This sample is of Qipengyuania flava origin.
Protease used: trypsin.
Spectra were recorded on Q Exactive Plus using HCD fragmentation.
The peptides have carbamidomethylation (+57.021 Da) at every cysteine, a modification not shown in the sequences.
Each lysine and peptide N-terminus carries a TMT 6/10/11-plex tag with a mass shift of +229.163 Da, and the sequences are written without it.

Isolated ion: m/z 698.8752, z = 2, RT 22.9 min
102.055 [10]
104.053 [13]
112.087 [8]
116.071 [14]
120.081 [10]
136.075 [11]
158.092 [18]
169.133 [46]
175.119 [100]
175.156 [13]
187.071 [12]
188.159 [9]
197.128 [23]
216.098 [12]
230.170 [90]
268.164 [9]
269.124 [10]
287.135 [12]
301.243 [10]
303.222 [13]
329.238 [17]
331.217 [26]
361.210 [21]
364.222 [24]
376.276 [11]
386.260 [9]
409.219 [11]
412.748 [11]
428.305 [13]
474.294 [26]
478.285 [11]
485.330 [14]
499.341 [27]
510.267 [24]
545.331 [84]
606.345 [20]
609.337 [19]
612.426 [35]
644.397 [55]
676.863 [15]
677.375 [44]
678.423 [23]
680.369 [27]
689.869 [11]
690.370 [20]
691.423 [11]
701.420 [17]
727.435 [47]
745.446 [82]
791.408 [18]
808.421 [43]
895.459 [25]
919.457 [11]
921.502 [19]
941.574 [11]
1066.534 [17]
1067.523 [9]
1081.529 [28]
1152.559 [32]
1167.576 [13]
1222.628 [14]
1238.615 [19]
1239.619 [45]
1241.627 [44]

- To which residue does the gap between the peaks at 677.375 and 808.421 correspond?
  The separation is 131.046, consistent with methionine (M) at residue mass 131.040.

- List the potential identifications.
  TFQAMLTAER (0.99)

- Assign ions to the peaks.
  y1+ (175.119), y7+ (791.408), y8+ (919.457), y9+ (1066.534), b1+ (331.217), b2+ (478.285), b3+ (606.345), b4+ (677.375), b5+ (808.421), b6+ (921.502), b9+ (1222.628), y1-NH3+ (158.092), y2-NH3+ (287.135), a1+ (303.222), prec-H2O++ (689.869), prec-NH3++ (690.370), imm. E (102.055), imm. M (104.053), imm. R-NH3 (112.087), imm. F (120.081), intact tag (230.170)
Likely interfering peptide: MLAVTPVAGESQAVTYAR, charge 3, m/z 698.38; its peaks: y3+ (409.219), b2+ (474.294), y4+ (510.267), b3+ (545.331), y5+ (609.337), b4+ (644.397), y6+ (680.369), b5+ (745.446), y8+ (895.459), y10+ (1081.529), y11+ (1152.559)